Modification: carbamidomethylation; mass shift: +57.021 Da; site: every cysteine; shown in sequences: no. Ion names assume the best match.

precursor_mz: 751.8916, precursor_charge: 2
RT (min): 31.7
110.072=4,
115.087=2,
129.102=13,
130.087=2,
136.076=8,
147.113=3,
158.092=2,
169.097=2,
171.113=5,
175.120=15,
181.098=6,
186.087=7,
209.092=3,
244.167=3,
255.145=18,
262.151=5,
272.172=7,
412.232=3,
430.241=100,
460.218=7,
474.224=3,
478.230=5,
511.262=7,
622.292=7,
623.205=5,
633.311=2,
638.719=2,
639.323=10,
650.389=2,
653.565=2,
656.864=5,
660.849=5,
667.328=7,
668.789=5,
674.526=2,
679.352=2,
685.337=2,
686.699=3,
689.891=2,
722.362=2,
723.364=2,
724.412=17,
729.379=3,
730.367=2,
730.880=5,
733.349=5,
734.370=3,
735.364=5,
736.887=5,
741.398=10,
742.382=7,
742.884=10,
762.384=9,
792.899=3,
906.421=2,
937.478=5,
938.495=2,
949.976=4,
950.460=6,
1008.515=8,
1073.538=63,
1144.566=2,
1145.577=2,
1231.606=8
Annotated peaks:
- 175.120: y(1) +R
- 272.172: y(2) +P
- 430.241: y(4) +AS
- 209.092: b(2) +[-17.0265]-QP
- 478.230: b(5) +PTA
- 762.384: b(8) +AGR
- 1073.538: b(11) +PVD
- 1144.566: b(12) +A
- 1231.606: b(13) +S
- 158.092: y(1)-NH3
- 255.145: y(2)-NH3
- 412.232: y(4)-H2O
- 937.478: y(9)-NH3
- 1008.515: y(10)-NH3
- 460.218: b(5)-H2O
- 181.098: a(2)
- 742.884: p-H2O^2+
- 1145.577: b(12) M+1
Peptide call: [-17.0265]-QPPTAAGRPVDASPR, confident, 99%
Share of listed intensity explained: 57%; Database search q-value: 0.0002; Measured neutral mass: 1501.769 Da; Residues whose order the peaks leave open: Q1-P2, P3-A5, A6-R8, P9-D11

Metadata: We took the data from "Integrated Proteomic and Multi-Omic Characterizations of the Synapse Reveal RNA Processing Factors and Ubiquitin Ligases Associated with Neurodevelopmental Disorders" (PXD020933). Species in the dataset: Homo sapiens and Mus musculus. Recorded for this sample: strain: hiPSC-derived induced neurons; material: induced neurons; time: 3 weeks; extract: postsynaptic density fraction. The peptides result from digestion with trypsin. How were the spectra acquired? On Q Exactive, using HCD.